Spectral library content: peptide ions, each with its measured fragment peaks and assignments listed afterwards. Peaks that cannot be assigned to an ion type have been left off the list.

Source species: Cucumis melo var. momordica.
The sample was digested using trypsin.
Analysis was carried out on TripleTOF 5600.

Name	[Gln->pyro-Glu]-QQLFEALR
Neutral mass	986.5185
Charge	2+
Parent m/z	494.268
m/z (Th)  I  Annotation
635.348  100  y5
488.284  75  y4
240.094  74  b2
748.429  63  y6
353.181  57  b3
359.243  50  y3
288.203  25  y2
120.078  19  Imm-F
470.266  15  y4-H2O
325.183  12  a3
629.288  12  b5
700.332  8  b6
$$$$
Conf.: 0.99

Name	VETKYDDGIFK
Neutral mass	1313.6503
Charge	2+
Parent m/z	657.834
m/z (Th)  I  Annotation
294.182  100  y2
129.102  49  y1-H2O
277.155  47  y2-NH3
147.113  43  y1
493.247  38  y8++
136.076  33  Imm-Y
857.401  32  y7
543.776  21  y9++
1086.551  19  y9
276.171  16  y2-H2O
229.117  13  b2
985.503  12  y8
120.080  11  Imm-F
201.124  10  a2
130.087  10  y1-NH3
694.338  9  y6
1197.570  9  y10-H2O
736.348  8  b6
511.255  8  b9++
$$$$
Conf.: 0.99

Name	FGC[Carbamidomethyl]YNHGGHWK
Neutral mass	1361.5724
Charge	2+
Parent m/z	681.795
m/z (Th)  I  Annotation
136.077  100  Imm-Y
1030.397  92  b9
721.364  68  y6
584.287  62  y5
835.406  55  y7
998.457  49  y8
120.080  43  Imm-F
365.133  43  b3
893.333  37  b8
1002.403  31  a9
159.094  31  Imm-W
608.747  31  b10++
110.072  25  Imm-H
579.746  25  y9++
673.285  24  precursor-NH3++
337.129  12  a3
1158.495  12  y9
1215.524  6  y10
$$$$
Conf.: 0.99

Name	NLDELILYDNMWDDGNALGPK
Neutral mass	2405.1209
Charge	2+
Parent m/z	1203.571
m/z (Th)  I  Annotation
585.289  100  b5
1432.629  85  y13
1317.568  55  y12
698.364  52  b6
472.202  43  b4
301.190  40  y3
886.422  38  y9
358.163  33  int(LDE)
1072.498  25  y10
557.297  24  a5
656.380  19  y7
568.263  19  b5-NH3
681.338  19  b6-NH3
343.165  14  b3
811.470  14  b7
129.102  9  y1-H2O
244.165  9  y2
414.277  9  y4
159.090  4  Imm-W
$$$$
Conf.: 0.99